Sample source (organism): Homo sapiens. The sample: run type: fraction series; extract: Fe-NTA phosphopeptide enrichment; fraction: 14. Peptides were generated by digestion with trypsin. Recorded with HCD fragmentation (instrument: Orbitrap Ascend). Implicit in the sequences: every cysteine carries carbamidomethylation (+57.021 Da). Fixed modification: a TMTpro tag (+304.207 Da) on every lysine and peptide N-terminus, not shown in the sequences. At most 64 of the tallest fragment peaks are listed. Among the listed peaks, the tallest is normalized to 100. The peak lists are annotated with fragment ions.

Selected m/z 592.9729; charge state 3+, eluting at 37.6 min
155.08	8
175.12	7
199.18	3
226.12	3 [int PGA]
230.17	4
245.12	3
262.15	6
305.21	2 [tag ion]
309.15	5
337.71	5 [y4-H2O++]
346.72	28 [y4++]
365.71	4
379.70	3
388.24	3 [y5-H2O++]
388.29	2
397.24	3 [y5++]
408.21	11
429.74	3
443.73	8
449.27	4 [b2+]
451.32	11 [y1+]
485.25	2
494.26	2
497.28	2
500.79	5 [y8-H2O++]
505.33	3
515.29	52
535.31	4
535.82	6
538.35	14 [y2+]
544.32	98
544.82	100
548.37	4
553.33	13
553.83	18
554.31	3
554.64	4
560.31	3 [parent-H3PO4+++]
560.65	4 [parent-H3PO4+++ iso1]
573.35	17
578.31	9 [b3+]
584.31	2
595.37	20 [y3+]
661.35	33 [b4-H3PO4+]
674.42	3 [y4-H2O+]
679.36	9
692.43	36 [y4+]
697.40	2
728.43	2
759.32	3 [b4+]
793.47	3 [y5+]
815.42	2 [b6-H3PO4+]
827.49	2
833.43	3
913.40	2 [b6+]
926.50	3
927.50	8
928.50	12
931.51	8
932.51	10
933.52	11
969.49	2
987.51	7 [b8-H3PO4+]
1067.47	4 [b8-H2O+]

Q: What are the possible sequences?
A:
* GSET[Phospho]PGATPGSK 99%